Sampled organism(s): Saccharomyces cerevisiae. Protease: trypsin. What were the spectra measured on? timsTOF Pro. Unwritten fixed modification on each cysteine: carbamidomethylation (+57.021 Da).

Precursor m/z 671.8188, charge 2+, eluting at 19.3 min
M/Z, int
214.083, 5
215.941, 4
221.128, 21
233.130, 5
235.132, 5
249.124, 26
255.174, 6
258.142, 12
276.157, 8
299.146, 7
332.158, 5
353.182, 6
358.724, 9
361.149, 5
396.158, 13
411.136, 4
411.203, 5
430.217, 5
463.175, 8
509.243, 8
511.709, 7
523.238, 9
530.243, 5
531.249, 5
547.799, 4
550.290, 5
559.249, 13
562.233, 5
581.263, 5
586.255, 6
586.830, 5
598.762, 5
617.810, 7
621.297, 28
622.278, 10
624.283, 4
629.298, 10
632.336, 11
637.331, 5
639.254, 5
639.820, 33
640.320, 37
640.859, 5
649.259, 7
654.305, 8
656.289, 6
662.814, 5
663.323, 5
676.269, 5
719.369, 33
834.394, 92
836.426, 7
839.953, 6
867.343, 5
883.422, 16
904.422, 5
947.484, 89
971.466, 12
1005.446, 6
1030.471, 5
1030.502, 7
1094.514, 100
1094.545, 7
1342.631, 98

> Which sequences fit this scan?
TFM(ox)IDSWGIEK
Confidence: 0.99

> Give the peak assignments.
276.157 (y2), 632.336 (y5), 719.369 (y6), 834.394 (y7), 947.484 (y8), 1094.514 (y9), 621.297 (y10++), 249.124 (b2), 396.158 (b3), 509.243 (b4), 258.142 (y2-H2O), 332.158 (b3-CH4SO), 221.128 (a2), 639.820 (p-CH4SO++), 662.814 (p-H2O++), 1342.631 (p), 640.320 (p-CH4SO++ iso1)

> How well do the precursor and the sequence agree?
The expected m/z is 671.8210, making the error -3.3 ppm.